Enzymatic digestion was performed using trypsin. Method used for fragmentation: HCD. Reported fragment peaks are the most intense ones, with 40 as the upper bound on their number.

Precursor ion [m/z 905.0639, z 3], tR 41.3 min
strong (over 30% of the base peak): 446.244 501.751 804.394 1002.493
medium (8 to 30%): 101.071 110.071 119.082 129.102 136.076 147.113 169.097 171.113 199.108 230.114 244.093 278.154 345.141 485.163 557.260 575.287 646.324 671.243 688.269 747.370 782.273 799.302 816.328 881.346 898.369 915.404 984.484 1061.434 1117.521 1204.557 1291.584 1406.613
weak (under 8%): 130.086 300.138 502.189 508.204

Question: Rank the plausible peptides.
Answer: TGDNNWQVYTQDSSDPTGTAEPAMK [99%]

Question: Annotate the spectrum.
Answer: y1 (147.11), y2 (278.15), y4 (446.24), y5 (575.29), y6 (646.32), y7 (747.37), y8 (804.39), y10 (1002.49), y10 2+ (501.75), y11 (1117.52), y12 (1204.56), y13 (1291.58), y14 (1406.61), b5 (502.19), b6 (688.27), b7 (816.33), b8 (915.40), y1-H2O (129.10), y1-NH3 (130.09), y10-H2O (984.48), b5-NH3 (485.16), b6-NH3 (671.24), b7-NH3 (799.30), b8-NH3 (898.37), b9-NH3 (1061.43), internal PA (169.10), internal PT-CO (171.11), internal PT (199.11), internal TQ (230.11), internal QD (244.09), internal PAM (300.14), internal TQD (345.14), internal YTQD (508.20), internal PTGTAE (557.26), Q immonium (101.07), Y immonium (136.08)

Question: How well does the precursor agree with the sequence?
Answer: Theory gives m/z 905.0609; the error is then +3.3 ppm.

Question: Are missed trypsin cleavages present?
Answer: None were missed.

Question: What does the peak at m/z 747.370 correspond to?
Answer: m/z 747.370, ion y7, the last 7 residues (TAEPAMK), charge 1+.